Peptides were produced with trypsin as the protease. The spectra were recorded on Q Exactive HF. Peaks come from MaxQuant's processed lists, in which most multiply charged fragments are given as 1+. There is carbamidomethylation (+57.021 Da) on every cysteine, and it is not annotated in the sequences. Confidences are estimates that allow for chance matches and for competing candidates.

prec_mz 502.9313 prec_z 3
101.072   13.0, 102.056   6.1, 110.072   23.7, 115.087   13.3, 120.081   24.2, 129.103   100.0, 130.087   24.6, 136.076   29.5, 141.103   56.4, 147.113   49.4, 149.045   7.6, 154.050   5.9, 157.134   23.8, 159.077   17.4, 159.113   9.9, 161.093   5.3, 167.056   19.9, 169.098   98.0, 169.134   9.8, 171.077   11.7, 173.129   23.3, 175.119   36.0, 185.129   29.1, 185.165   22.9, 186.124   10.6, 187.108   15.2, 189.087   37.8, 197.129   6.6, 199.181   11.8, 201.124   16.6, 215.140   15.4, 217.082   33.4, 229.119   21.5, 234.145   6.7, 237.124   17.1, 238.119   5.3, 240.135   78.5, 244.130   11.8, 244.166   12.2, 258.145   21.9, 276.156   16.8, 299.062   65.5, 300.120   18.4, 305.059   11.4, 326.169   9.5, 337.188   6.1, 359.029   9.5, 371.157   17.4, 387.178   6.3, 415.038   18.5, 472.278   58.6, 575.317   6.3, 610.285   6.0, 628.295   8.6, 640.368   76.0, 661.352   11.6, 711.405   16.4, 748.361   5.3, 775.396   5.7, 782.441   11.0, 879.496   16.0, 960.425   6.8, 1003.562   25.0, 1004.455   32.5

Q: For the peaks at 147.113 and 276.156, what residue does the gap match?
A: The gap comes to 129.043. The residue that fits is glutamate (E), residue mass 129.043.

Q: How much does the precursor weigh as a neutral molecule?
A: Computed: 1505.772 Da. Method: (m/z − 1.00728) × 3.

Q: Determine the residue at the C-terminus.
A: K, lysine.

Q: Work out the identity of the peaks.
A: 147.113 is y1 +K; 276.156 is y2 +E; 472.278 is y4 +PV; 640.368 is y6 +PA; 711.405 is y7 +A; 782.441 is y8 +A; 879.496 is y9 +P; 217.082 is b2 +SE; 628.295 is b7; 129.103 is y1-H2O; 130.087 is y1-NH3; 258.145 is y2-H2O; 1003.562 is y11-H2O; 300.120 is b3-H2O; 371.157 is b4-H2O; 610.285 is b7-H2O; 189.087 is a2; 240.135 is internal APA; 326.169 is internal PVE; 337.188 is internal PAAP; 102.056 is immonium E

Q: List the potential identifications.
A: {"SETAPAAPAAPAPVEK": 0.99}

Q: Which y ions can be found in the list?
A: y1, y2, y4, y6, y7, y8 and y9.

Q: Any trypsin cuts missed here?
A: Missed cleavages: none.

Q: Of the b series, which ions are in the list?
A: b2 and b7.

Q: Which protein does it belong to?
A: Histone H1.3 (H1-3, P43277), residues 2 to 17.